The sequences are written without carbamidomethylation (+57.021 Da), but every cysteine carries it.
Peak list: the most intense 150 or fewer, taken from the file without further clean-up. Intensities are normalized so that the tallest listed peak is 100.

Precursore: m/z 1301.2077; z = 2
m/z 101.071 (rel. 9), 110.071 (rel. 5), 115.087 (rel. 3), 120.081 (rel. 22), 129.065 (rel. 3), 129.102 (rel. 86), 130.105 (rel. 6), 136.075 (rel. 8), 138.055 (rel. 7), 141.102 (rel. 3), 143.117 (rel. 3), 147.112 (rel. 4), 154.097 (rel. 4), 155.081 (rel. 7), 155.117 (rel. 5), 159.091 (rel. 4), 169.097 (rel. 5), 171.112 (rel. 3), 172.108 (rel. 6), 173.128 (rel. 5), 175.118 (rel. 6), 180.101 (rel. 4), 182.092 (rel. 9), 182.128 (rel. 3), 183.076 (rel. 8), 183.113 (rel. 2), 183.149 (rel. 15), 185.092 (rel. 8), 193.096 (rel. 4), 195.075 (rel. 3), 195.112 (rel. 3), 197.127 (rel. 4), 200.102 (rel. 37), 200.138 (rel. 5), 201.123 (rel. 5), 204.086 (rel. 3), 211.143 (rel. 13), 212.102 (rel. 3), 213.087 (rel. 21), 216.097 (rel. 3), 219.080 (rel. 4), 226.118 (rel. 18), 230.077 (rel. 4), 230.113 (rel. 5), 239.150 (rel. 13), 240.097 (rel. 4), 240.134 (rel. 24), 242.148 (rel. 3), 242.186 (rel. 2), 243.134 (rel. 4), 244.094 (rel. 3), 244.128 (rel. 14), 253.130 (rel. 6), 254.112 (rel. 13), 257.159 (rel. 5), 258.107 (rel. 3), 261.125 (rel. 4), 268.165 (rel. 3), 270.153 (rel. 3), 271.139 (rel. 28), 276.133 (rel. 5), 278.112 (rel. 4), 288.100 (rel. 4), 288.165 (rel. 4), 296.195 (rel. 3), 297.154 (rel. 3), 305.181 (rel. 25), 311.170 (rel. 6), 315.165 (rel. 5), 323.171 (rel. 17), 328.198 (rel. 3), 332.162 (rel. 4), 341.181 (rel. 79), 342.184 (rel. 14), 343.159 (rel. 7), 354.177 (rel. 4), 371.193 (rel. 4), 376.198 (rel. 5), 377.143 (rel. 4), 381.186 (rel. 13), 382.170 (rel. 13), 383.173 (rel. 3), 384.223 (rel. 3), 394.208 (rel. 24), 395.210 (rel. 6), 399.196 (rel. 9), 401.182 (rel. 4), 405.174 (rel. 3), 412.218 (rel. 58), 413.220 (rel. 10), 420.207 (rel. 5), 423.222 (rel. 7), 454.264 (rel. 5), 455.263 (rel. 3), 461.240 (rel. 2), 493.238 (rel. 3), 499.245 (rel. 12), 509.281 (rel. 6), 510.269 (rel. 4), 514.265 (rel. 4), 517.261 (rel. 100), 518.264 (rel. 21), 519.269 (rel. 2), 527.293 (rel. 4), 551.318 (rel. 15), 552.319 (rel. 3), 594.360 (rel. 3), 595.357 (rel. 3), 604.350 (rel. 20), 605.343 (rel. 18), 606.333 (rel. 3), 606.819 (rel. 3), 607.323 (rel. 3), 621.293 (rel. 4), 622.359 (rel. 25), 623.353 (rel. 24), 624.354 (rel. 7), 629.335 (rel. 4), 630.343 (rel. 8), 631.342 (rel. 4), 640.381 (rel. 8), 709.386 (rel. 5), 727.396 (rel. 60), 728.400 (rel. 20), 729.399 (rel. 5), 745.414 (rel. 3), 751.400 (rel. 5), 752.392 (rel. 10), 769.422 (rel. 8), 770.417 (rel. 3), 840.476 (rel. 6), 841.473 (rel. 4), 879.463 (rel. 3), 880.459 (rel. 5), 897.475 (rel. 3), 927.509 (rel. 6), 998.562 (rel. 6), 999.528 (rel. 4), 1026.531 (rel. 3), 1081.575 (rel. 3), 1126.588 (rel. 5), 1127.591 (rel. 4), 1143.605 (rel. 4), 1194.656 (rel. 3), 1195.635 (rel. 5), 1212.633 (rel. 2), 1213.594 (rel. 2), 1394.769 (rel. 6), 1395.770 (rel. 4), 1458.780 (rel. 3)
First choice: QAAQKLEQFVSILM[Oxidation]ASIPLPDKAS, probability 99%
Modifications: oxidation on M14; Theoretical neutral mass: 2600.3884 Da; Protein: Purine nucleoside phosphorylase (PNP, P00491); Position in protein: 266-289
Fragment ions: 305.181 y3, 420.207 y4, 517.261 y5, 630.343 y6, 727.396 y7, 840.476 y8, 927.509 y9, 998.562 y10, 1458.780 y14, 200.102 b2, 271.139 b3, 399.196 b4, 527.293 b5, 640.381 b6, 769.422 b7, 897.475 b8, 1143.605 b10, 499.245 y5-H2O, 709.386 y7-H2O, 182.092 b2-H2O, 183.076 b2-NH3, 253.130 b3-H2O, 254.112 b3-NH3, 381.186 b4-H2O, 382.170 b4-NH3, 509.281 b5-H2O, 510.269 b5-NH3, 622.359 b6-H2O, 623.353 b6-NH3, 751.400 b7-H2O, 752.392 b7-NH3, 879.463 b8-H2O, 880.459 b8-NH3, 1026.531 b9-H2O, 1126.588 b10-NH3, 1212.633 b11-H2O, 101.071 a1, 172.108 a2, 173.128 internal-SI-CO, 183.113 internal-SI-H2O, 183.149 internal-IP-CO, 185.092 internal-PD-CO, 200.138 internal-KA, 201.123 internal-SI, 211.143 internal-IP, 213.087 internal-PD, 219.080 internal-M[Oxidation]A, 230.113 internal-EQ-CO, 240.097 internal-EQ-H2O, 242.186 internal-KL, 243.134 internal-LE, 244.128 internal-DK, 257.159 internal-QK, 258.107 internal-EQ, 261.125 internal-LM[Oxidation], 276.133 internal-QF, 315.165 internal-DKA, 328.198 internal-AQK, 332.162 internal-LM[Oxidation]A, 341.181 internal-PDK, 371.193 internal-LEQ, 405.174 internal-EQF, 412.218 internal-PDKA, 423.222 internal-PLPD, 454.264 internal-LPDK, 461.240 internal-SILM[Oxidation], 551.318 internal-PLPDK, 120.081 immonium F, 342.184 internal-PDK M+1, 383.173 b4-NH3 M+1, 413.220 internal-PDKA M+1, 518.264 y5 M+1, 519.269 y5 M+2, 552.319 internal-PLPDK M+1, 624.354 b6-NH3 M+1, 631.342 y6 M+1, 728.400 y7 M+1, 729.399 y7 M+2, 841.473 y8 M+1, 1127.591 b10-NH3 M+1

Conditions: The sample material stems from Homo sapiens. The spectra were recorded with HCD fragmentation.